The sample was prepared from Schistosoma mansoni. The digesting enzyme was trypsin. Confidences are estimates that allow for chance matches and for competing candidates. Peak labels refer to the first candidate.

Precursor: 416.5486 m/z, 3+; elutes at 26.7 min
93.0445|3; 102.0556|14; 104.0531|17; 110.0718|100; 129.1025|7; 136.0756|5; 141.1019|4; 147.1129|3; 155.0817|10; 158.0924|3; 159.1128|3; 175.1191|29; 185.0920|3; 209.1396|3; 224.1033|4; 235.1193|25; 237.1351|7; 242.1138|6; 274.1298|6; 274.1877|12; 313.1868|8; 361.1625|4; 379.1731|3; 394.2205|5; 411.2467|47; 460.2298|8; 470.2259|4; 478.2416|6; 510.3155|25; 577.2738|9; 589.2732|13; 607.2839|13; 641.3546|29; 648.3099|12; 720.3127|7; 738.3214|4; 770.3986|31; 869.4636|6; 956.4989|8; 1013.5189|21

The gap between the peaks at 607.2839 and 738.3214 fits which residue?
The peaks are 131.0375 apart, matching methionine (M) with residue mass 131.0405.

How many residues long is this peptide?
The peptide has 11 residues.

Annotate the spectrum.
y1+	175.1191
y2+	274.1877
y3+	411.2467
y4+	510.3155
y5+	641.3546
y6+	770.3986
y7+	869.4636
y8+	956.4989
y9+	1013.5189
b2+	235.1193
b4+	379.1731
b5+	478.2416
b6+	607.2839
b7+	738.3214
y1-NH3+	158.0924
y3-NH3+	394.2205
b3-H2O+	274.1298
b4-H2O+	361.1625
b5-H2O+	460.2298
b6-H2O+	589.2732
b7-H2O+	720.3127
int PG	155.0817
int VH-CO	209.1396
int PGS-H2O	224.1033
int VH	237.1351
int PGS	242.1138
int PGSVE	470.2259
imm. E	102.0556
imm. M	104.0531
imm. H	110.0718

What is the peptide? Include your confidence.
HPGSVEMVHVR
Estimated probability: 0.99

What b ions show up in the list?
b2, b4, b5, b6 and b7.

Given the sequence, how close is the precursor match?
That is an error of -0.1 ppm, since the calculated m/z is 416.5486.